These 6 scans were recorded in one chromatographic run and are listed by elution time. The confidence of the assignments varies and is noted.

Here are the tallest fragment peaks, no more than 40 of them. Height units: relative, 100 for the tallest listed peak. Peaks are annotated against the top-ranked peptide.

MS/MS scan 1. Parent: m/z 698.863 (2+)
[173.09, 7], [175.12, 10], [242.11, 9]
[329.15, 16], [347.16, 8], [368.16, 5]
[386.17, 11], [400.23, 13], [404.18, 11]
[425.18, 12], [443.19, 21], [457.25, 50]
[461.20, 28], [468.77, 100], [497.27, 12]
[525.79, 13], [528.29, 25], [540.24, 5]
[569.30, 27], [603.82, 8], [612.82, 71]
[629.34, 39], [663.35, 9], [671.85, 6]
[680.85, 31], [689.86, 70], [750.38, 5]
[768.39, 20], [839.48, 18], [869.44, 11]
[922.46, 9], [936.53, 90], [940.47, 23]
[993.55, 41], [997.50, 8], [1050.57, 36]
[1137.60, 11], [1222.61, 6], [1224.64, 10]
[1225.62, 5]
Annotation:
173.09	b2
175.12	y1
242.11	b3-H2O
329.15	b4-H2O
347.16	b4
386.17	b5-H2O
400.23	y3
404.18	b5
443.19	b6-H2O
457.25	y4
461.20	b6
468.77	y9^2
497.27	y10^2
525.79	y11^2
528.29	y5
540.24	b7-H2O
569.30	y12^2
603.82	y13-H2O^2
612.82	y13^2
629.34	y6
663.35	y14^2
689.86	precursor-H2O^2
750.38	b9-H2O
768.39	b9
839.48	y8
869.44	b10
922.46	b11-H2O
936.53	y9
940.47	b11
993.55	y10
997.50	b12
1050.57	y11
1137.60	y12
1222.61	b14
1224.64	y13
Proposed peptide: ATSSGGPPLTAGPQR
Estimated probability: 99%
Theoretical neutral mass: 1395.7106 Da
Neutral mass: 1395.711 Da
Residues the ladder does not order: P8-L9, P13-Q14

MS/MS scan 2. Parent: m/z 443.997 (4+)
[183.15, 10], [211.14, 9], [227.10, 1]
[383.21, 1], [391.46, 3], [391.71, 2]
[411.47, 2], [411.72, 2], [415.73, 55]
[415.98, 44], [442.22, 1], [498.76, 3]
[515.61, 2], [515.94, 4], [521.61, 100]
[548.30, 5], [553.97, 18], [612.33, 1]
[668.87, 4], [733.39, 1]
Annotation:
183.15	a2
211.14	b2
227.10	int PE
383.21	y3
391.46	y13^4
391.71	y13^4 iso1
415.73	y14^4
415.98	y14^4 iso1
442.22	y7^2
498.76	y8^2
521.61	y13^3
548.30	y9^2
553.97	y14^3
612.33	y10^2
668.87	y11^2
733.39	y12^2
Proposed peptide: LPPELQVLKDEQAHR
Estimated probability: 99%
Theoretical neutral mass: 1771.9581 Da
Neutral mass: 1771.959 Da
Residues the ladder does not order: K9-Q12, A13-R15

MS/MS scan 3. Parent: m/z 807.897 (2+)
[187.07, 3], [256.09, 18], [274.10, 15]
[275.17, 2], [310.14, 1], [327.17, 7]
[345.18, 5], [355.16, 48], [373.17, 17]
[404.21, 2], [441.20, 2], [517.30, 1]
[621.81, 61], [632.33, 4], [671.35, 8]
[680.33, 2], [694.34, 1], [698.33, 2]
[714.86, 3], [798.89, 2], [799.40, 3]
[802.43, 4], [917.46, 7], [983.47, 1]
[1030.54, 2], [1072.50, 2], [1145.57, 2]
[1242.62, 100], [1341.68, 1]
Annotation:
187.07	b2
256.09	b3-H2O
274.10	b3
275.17	y2
345.18	a4
355.16	b4-H2O
373.17	b4
404.21	y3
441.20	int PDID
517.30	y4
621.81	y11^2
632.33	y5
671.35	y12^2
680.33	b7-H2O
698.33	b7
714.86	y13^2
798.89	precursor-H2O^2
799.40	precursor-H2O^2 iso1
802.43	y7
917.46	y8
983.47	b10
1030.54	y9
1145.57	y10
1242.62	y11
1341.68	y12
Proposed peptide: DASVPDIDGIDIEQK
Estimated probability: 99%
Theoretical neutral mass: 1613.7784 Da
Neutral mass: 1613.779 Da
Residues the ladder does not order: D1-A2, G9-I10, Q14-K15

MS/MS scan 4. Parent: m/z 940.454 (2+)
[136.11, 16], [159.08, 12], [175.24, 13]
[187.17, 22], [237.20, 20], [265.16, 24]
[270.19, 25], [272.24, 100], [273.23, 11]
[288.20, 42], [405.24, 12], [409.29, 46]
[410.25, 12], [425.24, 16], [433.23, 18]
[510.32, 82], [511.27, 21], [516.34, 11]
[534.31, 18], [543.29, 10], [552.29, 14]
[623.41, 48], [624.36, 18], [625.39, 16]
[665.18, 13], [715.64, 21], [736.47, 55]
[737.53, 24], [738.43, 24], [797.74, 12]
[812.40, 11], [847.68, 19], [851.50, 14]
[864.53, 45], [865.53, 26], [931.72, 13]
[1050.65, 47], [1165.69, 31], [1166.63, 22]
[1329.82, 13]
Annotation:
159.08	a2
Proposed peptide: GETYTYDWQLITHPR
Estimated probability: 60%
Also possible: none of these [40%]
Neutral mass: 1878.893 Da

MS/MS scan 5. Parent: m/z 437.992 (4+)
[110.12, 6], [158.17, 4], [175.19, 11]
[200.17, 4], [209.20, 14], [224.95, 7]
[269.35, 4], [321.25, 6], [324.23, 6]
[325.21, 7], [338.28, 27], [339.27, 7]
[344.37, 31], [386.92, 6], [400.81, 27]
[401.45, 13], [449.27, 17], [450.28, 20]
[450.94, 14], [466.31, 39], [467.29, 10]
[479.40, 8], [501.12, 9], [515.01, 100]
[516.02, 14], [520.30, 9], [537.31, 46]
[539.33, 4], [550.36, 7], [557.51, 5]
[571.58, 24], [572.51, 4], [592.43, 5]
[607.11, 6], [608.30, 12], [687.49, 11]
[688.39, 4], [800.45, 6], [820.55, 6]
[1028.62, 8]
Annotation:
800.45	b7
Proposed peptide: AHDILHLVELAAQYR
Estimated probability: 60%
Also possible: none of these [40%]
Neutral mass: 1747.939 Da

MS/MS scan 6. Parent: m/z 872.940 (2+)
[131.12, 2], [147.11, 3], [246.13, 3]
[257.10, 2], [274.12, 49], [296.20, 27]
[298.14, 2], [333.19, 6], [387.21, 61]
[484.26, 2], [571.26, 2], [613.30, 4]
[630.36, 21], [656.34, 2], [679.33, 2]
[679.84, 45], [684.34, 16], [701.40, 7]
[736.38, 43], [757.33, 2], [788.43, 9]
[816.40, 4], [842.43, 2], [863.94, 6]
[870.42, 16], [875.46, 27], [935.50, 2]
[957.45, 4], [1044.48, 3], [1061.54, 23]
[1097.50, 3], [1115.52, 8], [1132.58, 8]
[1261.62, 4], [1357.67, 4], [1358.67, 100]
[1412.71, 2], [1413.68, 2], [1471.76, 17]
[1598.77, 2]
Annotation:
147.11	y1
246.13	a2
274.12	b2
298.14	int PEA
333.19	y2
387.21	b3
484.26	b4
613.30	b5
630.36	y5
656.34	a6
679.84	y12^2
684.34	b6
701.40	y6
736.38	y13^2
788.43	y7
816.40	y14^2
842.43	a7
863.94	precursor-H2O^2
870.42	b7
875.46	y8
957.45	b8
1044.48	b9
1061.54	y9
1097.50	b10-H2O
1115.52	b10
1132.58	y10
1261.62	y11
1358.67	y12
1471.76	y13
1598.77	b14
Proposed peptide: LC(+57.02)LPEAWSSAPSLWK
Estimated probability: 99%
Theoretical neutral mass: 1743.8654 Da
Neutral mass: 1743.865 Da
Residues the ladder does not order: P11-L13

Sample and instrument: Sample details: run type: standard. Fragmentation used: HCD. Origin: chemical peptide synthesis.